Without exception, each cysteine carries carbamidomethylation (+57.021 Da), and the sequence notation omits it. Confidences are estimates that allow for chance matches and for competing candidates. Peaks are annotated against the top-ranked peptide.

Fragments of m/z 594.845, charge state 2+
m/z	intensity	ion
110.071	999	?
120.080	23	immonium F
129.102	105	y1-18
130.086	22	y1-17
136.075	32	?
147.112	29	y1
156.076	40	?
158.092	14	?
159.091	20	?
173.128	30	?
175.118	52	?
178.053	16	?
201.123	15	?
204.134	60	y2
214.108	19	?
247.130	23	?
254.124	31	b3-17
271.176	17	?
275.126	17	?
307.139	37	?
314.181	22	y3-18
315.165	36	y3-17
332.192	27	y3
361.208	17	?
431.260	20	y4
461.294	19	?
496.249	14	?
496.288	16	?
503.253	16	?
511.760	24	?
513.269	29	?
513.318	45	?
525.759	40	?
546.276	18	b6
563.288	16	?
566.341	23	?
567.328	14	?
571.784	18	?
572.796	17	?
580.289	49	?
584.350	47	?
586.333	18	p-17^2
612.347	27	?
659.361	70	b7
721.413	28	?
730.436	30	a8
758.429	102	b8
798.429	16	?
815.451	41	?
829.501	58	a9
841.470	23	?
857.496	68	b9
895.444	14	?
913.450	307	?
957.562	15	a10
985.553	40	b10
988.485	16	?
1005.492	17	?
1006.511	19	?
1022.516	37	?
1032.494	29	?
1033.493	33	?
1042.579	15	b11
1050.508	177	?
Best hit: RGGAGFLVVQGK 0.50; else RGGAGFIVVQGK 0.50
Mass alone cannot separate the I and L versions.
Precursor neutral mass: 1187.675 Da

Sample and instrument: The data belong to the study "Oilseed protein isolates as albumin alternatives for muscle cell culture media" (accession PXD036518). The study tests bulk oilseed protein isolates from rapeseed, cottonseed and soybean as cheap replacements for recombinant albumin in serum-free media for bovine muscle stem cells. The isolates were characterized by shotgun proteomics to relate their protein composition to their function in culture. The sample: organism: Brassica napus; material: rapeseed protein isolate; extract: alkaline extraction, acid precipitation, soluble at pH 7.2, ultrafiltration 3 kDa. Peptides were generated by digestion with trypsin. The mass spectrometer used was Orbitrap Exploris 480, with HCD as the fragmentation method.